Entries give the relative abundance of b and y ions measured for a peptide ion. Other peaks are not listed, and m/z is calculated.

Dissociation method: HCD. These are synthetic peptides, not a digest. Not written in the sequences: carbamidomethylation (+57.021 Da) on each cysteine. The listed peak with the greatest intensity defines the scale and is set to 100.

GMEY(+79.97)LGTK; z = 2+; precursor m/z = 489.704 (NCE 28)
(147.113 : 6)[y1] (189.069 : 22)[b2] (248.160 : 5)[y2]
(305.182 : 20)[y3] (318.112 : 4)[b3] (395.673 : 2)[y6^2]
(418.266 : 17)[y4] (461.193 : 12)[y7^2] (561.141 : 3)[b4]
(661.296 : 36)[y5] (790.338 : 100)[y6]

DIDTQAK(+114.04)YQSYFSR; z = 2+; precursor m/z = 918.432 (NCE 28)
(175.119 : 8)[y1] (229.118 : 19)[b2] (262.151 : 24)[y2]
(344.145 : 23)[b3] (409.219 : 19)[y3] (445.193 : 21)[b4]
(572.283 : 18)[y4] (573.251 : 11)[b5] (632.309 : 5)[y9^2]
(644.289 : 21)[b6] (659.315 : 55)[y5] (696.339 : 5)[y10^2]
(746.863 : 19)[y11^2] (787.373 : 44)[y6] (804.376 : 17)[y12^2]
(860.918 : 4)[y13^2] (886.427 : 14)[b7] (950.437 : 100)[y7]
(1049.490 : 4)[b8] (1177.548 : 8)[b9] (1192.575 : 58)[y8]
(1263.612 : 64)[y9] (1391.670 : 19)[y10] (1492.718 : 6)[y11]
(1607.745 : 4)[y12]

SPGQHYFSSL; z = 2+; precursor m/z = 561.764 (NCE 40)
(110.071 : 55)[Imm-H] (132.102 : 100)[y1] (185.092 : 25)[b2]
(219.134 : 79)[y2] (242.114 : 8)[b3] (254.119 : 4)[b5^2]
(306.166 : 3)[y3] (335.651 : 6)[b6^2] (370.172 : 17)[b4]
(409.185 : 11)[b7^2] (452.701 : 3)[b8^2] (507.231 : 44)[b5]
(670.294 : 34)[b6] (753.357 : 3)[y6] (817.363 : 14)[b7]
(904.395 : 8)[b8]

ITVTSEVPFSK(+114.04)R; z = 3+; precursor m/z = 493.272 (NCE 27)
(175.119 : 2)[y1] (215.139 : 10)[b2] (374.709 : 73)[y5^2]
(415.255 : 3)[b4] (417.257 : 2)[y2] (424.243 : 3)[y6^2]
(488.764 : 1)[y7^2] (504.289 : 16)[y3] (532.280 : 2)[y8^2]
(582.804 : 4)[y9^2] (631.330 : 8)[b6] (632.338 : 6)[y10^2]
(651.357 : 17)[y4] (652.348 : 4)[b11^2] (682.862 : 4)[y11^2]
(730.398 : 4)[b7] (748.410 : 100)[y5] (847.478 : 6)[y6]
(976.521 : 2)[y7] (1063.553 : 5)[y8] (1164.601 : 3)[y9]

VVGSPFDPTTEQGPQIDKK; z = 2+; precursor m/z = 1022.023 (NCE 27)
(147.113 : 2)[y1] (199.144 : 13)[b2] (256.166 : 7)[b3]
(275.208 : 25)[y2] (343.198 : 17)[b4] (390.235 : 13)[y3]
(440.250 : 2)[b5] (503.319 : 4)[y4] (587.319 : 5)[b6]
(622.828 : 1)[y11^2] (631.377 : 1)[y5] (671.354 : 26)[y12^2]
(702.346 : 53)[b7] (728.430 : 8)[y6] (728.868 : 9)[y13^2]
(785.452 : 16)[y7] (802.402 : 1)[y14^2] (850.928 : 97)[y15^2]
(894.444 : 12)[y16^2] (900.446 : 3)[b9] (913.510 : 8)[y8]
(922.955 : 45)[y17^2] (972.489 : 9)[y18^2] (1001.494 : 2)[b10]
(1042.553 : 8)[y9] (1130.536 : 3)[b11] (1143.600 : 7)[y10]
(1258.595 : 4)[b12] (1315.616 : 2)[b13] (1341.701 : 100)[y12]
(1456.728 : 13)[y13] (1603.796 : 4)[y14] (1653.812 : 1)[b16]
(1700.849 : 18)[y15] (1768.839 : 4)[b17] (1844.902 : 2)[y17]

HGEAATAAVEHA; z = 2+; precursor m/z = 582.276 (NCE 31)
(195.088 : 53)[b2] (227.114 : 100)[y2] (319.648 : 4)[b7^2]
(324.130 : 22)[b3] (355.167 : 12)[b8^2] (356.156 : 30)[y3]
(395.167 : 16)[b4] (404.701 : 5)[b9^2] (455.225 : 12)[y4]
(466.204 : 20)[b5] (526.262 : 10)[y5] (537.752 : 59)[b11^2]
(567.252 : 9)[b6] (597.299 : 10)[y6] (638.289 : 14)[b7]
(698.347 : 11)[y7] (709.326 : 38)[b8] (769.384 : 12)[y8]
(808.395 : 33)[b9] (840.421 : 19)[y9] (937.437 : 81)[b10]
(969.464 : 20)[y10] (1026.485 : 48)[y11]

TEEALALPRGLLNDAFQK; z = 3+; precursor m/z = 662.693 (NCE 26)
(147.113 : 2)[y1] (231.098 : 49)[b2] (275.171 : 2)[y2]
(360.140 : 15)[b3] (422.240 : 2)[y3] (431.177 : 13)[b4]
(493.277 : 5)[y4] (544.261 : 4)[b5] (615.298 : 3)[b6]
(629.849 : 20)[y11^2] (686.391 : 21)[y12^2] (721.909 : 58)[y13^2]
(778.451 : 35)[y14^2] (813.970 : 44)[y15^2] (878.491 : 100)[y16^2]
(943.013 : 5)[y17^2]

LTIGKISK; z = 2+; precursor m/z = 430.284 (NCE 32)
(147.113 : 9)[y1] (215.139 : 51)[b2] (234.145 : 22)[y2]
(323.218 : 17)[y6^2] (347.229 : 25)[y3] (373.742 : 20)[y7^2]
(385.245 : 1)[b4] (475.324 : 10)[y4] (513.340 : 18)[b5]
(532.345 : 94)[y5] (626.424 : 2)[b6] (645.429 : 100)[y6]
(713.456 : 1)[b7] (746.477 : 59)[y7]

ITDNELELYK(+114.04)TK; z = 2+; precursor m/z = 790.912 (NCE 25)
(147.113 : 10)[y1] (215.139 : 29)[b2] (248.160 : 24)[y2]
(330.166 : 7)[b3] (444.209 : 10)[b4] (490.298 : 41)[y3]
(573.251 : 40)[b5] (626.333 : 8)[y9^2] (653.362 : 62)[y4]
(683.846 : 25)[y10^2] (686.336 : 13)[b6] (734.370 : 45)[y11^2]
(766.446 : 58)[y5] (815.378 : 18)[b7] (895.488 : 100)[y6]
(928.462 : 10)[b8] (1008.572 : 79)[y7] (1091.526 : 8)[b9]
(1137.615 : 22)[y8] (1251.658 : 20)[y9] (1333.663 : 4)[b10]
(1366.685 : 47)[y10] (1467.733 : 10)[y11]

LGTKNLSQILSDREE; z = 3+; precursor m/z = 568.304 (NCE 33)
(148.060 : 21)[y1] (171.113 : 7)[b2] (357.711 : 4)[b7^2]
(374.677 : 3)[y6^2] (421.740 : 5)[b8^2] (431.219 : 2)[y7^2]
(433.204 : 13)[y3] (478.282 : 3)[b9^2] (514.298 : 5)[b5]
(548.231 : 13)[y4] (627.382 : 8)[b6] (635.263 : 100)[y5]
(713.904 : 4)[b13^2] (714.414 : 11)[b7] (748.347 : 80)[y6]
(778.426 : 3)[b14^2] (795.410 : 5)[y14^2] (842.473 : 33)[b8]
(861.431 : 23)[y7] (955.557 : 10)[b9] (989.490 : 5)[y8]

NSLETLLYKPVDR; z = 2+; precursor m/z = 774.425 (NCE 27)
(175.119 : 25)[y1] (202.082 : 17)[b2] (315.166 : 25)[b3]
(444.209 : 17)[b4] (486.267 : 75)[y4] (545.257 : 17)[b5]
(552.824 : 17)[y9^2] (614.362 : 50)[y5] (617.346 : 17)[y10^2]
(658.341 : 17)[b6] (673.888 : 33)[y11^2] (717.404 : 17)[y12^2]
(771.425 : 17)[b7] (777.425 : 100)[y6] (890.509 : 75)[y7]
(1003.594 : 25)[y8] (1104.641 : 42)[y9] (1233.684 : 33)[y10]
(1373.731 : 8)[b12]

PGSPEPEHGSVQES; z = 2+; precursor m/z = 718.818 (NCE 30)
(106.050 : 6)[y1] (155.081 : 56)[b2] (235.092 : 10)[y2]
(242.114 : 100)[b3] (339.166 : 8)[b4] (363.151 : 21)[y3]
(444.696 : 7)[b9^2] (468.209 : 54)[b5] (488.212 : 11)[b10^2]
(537.746 : 11)[b11^2] (598.265 : 20)[y11^2] (601.775 : 39)[b12^2]
(666.297 : 53)[b13^2] (694.304 : 11)[b7] (743.332 : 16)[y7]
(831.363 : 26)[b8] (888.385 : 7)[b9] (969.427 : 65)[y9]
(975.417 : 12)[b10] (1074.485 : 33)[b11] (1195.523 : 38)[y11]
(1202.544 : 9)[b12] (1339.576 : 15)[y13]